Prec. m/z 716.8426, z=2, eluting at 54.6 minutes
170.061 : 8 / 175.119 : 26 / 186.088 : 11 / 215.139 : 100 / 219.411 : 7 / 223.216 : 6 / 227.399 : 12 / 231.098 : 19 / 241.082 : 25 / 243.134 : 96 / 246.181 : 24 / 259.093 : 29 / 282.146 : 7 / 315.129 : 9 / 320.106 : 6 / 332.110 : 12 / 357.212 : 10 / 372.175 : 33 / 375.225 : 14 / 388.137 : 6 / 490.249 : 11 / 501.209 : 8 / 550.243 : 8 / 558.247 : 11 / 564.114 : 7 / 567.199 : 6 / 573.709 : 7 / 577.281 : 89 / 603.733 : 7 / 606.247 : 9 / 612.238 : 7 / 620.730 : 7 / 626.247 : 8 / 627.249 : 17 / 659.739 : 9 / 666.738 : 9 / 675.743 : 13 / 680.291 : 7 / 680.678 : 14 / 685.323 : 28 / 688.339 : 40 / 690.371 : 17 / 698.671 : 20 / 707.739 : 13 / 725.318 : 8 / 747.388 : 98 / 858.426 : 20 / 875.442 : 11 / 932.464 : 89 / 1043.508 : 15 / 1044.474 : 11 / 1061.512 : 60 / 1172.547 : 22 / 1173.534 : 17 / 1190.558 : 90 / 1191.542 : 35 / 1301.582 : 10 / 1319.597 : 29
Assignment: IEEEGQGISDEVK
Assignment confidence: secure, 99%
Modified residues: none; Chemical formula: C59H97N15O26; Calculated mass: 1431.6729 Da; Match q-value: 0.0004; Source protein: RNA-binding protein KhpB (kphB, A0A0H2ZPS7); Residues: 102-114
Fragment annotation: a2 (215.139); y7 (747.388); b2 (243.134); y11 (1190.558); y5 (577.281); y9 (932.464); y10 (1061.512); b3 (372.175); internal EE (259.093); y12 (1319.597); internal EE-H2O (241.082); y2 (246.181); y11-H2O (1172.547); y8-NH3 (858.426); internal EE-CO (231.098); y6 (690.371); y11-NH3 (1173.534); y10-H2O (1043.508); y3 (375.225); internal SDE (332.110); internal GQ (186.088); y4 (490.249); b5 (558.247); y8 (875.442); y10-NH3 (1044.474); y3-H2O (357.212); y12-H2O (1301.582); internal EGQ (315.129); b7-H2O (725.318); internal EEE (388.137)

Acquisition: Sample organism: Streptococcus pneumoniae D39. Cells grown in C+Y to OD600 0.2, detergent lysis and sonication, GFP-Trap pull-down; on-bead miST digestion (deoxycholate, chloroacetamide, Trypsin/LysC), SCX desalting; LC-MS/MS on Orbitrap Exploris 480. Sample details: strain: D39; material: cell lysate; medium: C+Y medium; time: exponential phase (OD600 0.2); extract: GFP-Trap pull-down. Protein digestion was performed with trypsin. Which instrument? Orbitrap Exploris 480.